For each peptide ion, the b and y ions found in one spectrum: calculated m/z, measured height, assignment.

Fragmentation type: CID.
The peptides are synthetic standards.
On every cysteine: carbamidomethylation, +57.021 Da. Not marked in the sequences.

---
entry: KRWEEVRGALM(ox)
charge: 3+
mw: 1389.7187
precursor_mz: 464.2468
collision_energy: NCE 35
ions:
  166.05: 12  # y(1)
  279.14: 3  # y(2)
  414.72: 2  # b(6)²⁺
  492.77: 3  # b(7)²⁺
  556.80: 12  # b(9)²⁺
  563.30: 2  # y(5)
  600.33: 4  # b(4)
  613.34: 100  # b(10)²⁺
  631.82: 4  # y(10)²⁺
  662.37: 2  # y(6)
  729.37: 2  # b(5)

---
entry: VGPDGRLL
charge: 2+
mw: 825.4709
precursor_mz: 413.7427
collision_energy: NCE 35
ions:
  157.10: 2  # b(2)
  335.70: 100  # y(6)²⁺
  348.20: 2  # b(7)²⁺
  364.21: 15  # y(7)²⁺
  369.18: 3  # b(4)
  401.29: 2  # y(3)
  458.31: 5  # y(4)
  573.34: 2  # y(5)
  670.39: 5  # y(6)
  727.41: 5  # y(7)

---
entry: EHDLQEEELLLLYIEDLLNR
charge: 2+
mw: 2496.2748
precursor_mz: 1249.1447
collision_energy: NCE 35
ions:
  382.14: 15  # b(3)
  402.25: 3  # y(3)
  495.22: 8  # b(4)
  515.33: 17  # y(4)
  618.79: 6  # b(10)²⁺
  623.28: 8  # b(5)
  630.36: 29  # y(5)
  631.36: 11  # y(10)²⁺
  675.33: 5  # b(11)²⁺
  687.90: 8  # y(11)²⁺
  744.45: 6  # y(12)²⁺
  752.32: 18  # b(6)
  759.40: 35  # y(6)
  808.97: 11  # y(13)²⁺
  813.41: 3  # b(13)²⁺
  869.95: 6  # b(14)²⁺
  872.48: 52  # y(7)
  873.49: 59  # y(14)²⁺
  881.36: 9  # b(7)
  934.47: 14  # b(15)²⁺
  938.01: 11  # y(15)²⁺
  991.98: 9  # b(16)²⁺
  1010.41: 17  # b(8)
  1035.55: 100  # y(8)
  1058.58: 6  # y(17)²⁺
  1105.07: 9  # b(18)²⁺
  1123.49: 67  # b(9)
  1148.63: 97  # y(9)
  1236.57: 39  # b(10)
  1261.72: 44  # y(10)
  1349.66: 59  # b(11)
  1374.80: 30  # y(11)
  1462.74: 42  # b(12)
  1487.88: 14  # y(12)
  1616.93: 11  # y(13)
  1625.81: 17  # b(13)
  1738.89: 6  # b(14)
  1745.97: 9  # y(14)
  1875.01: 6  # y(15)

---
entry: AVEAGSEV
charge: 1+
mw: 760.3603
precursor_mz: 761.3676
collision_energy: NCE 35
ions:
  300.16: 3  # b(3)
  334.16: 1  # y(3)
  371.19: 5  # b(4)
  391.18: 2  # y(4)
  428.21: 10  # b(5)
  462.22: 27  # y(5)
  515.25: 25  # b(6)
  591.26: 30  # y(6)
  644.29: 100  # b(7)

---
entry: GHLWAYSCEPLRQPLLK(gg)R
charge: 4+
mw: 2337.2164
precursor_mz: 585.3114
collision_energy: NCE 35
ions:
  195.09: 2  # b(2)
  290.18: 3  # y(6)³⁺
  308.17: 3  # b(3)
  342.22: 3  # y(7)³⁺
  364.68: 5  # b(6)²⁺
  370.74: 10  # y(5)²⁺
  408.20: 6  # b(7)²⁺
  412.26: 34  # y(9)³⁺
  417.26: 12  # y(2)
  434.77: 2  # y(6)²⁺
  488.21: 5  # b(8)²⁺
  490.90: 1  # b(12)³⁺
  494.25: 3  # b(4)
  508.62: 20  # y(11)³⁺
  512.82: 3  # y(7)²⁺
  530.34: 34  # y(3)
  533.59: 10  # b(13)³⁺
  537.63: 23  # y(12)³⁺
  552.73: 17  # b(9)²⁺
  565.29: 13  # b(5)
  565.94: 12  # b(14)³⁺
  569.36: 2  # y(8)²⁺
  591.99: 2  # y(13)³⁺
  601.26: 1  # b(10)²⁺
  603.63: 3  # b(15)³⁺
  615.66: 1  # y(14)³⁺
  617.89: 100  # y(9)²⁺
  641.33: 2  # b(16)³⁺
  643.42: 4  # y(4)
  657.80: 2  # b(11)²⁺
  677.69: 5  # y(15)³⁺
  682.41: 28  # y(10)²⁺
  715.39: 12  # y(16)³⁺
  728.35: 17  # b(6)
  735.85: 6  # b(12)²⁺
  740.48: 6  # y(5)
  761.07: 1  # y(17)³⁺
  762.43: 14  # y(11)²⁺
  799.88: 25  # b(13)²⁺
  805.94: 12  # y(12)²⁺
  815.38: 8  # b(7)
  887.48: 3  # y(13)²⁺
  904.95: 7  # b(15)²⁺
  922.99: 2  # y(14)²⁺
  961.49: 1  # b(16)²⁺
  975.41: 2  # b(8)
  1104.46: 4  # b(9)

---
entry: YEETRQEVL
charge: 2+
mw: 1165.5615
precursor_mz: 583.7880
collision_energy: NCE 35
ions:
  231.17: 5  # y(2)
  293.11: 13  # b(2)
  340.16: 1  # b(5)²⁺
  404.19: 1  # b(6)²⁺
  422.16: 4  # b(3)
  468.71: 13  # b(7)²⁺
  488.27: 2  # y(4)
  518.24: 100  # b(8)²⁺
  523.20: 1  # b(4)
  644.37: 4  # y(5)
  679.30: 5  # b(5)
  745.42: 6  # y(6)
  807.36: 3  # b(6)
  874.46: 17  # y(7)
  936.41: 17  # b(7)
  1035.47: 7  # b(8)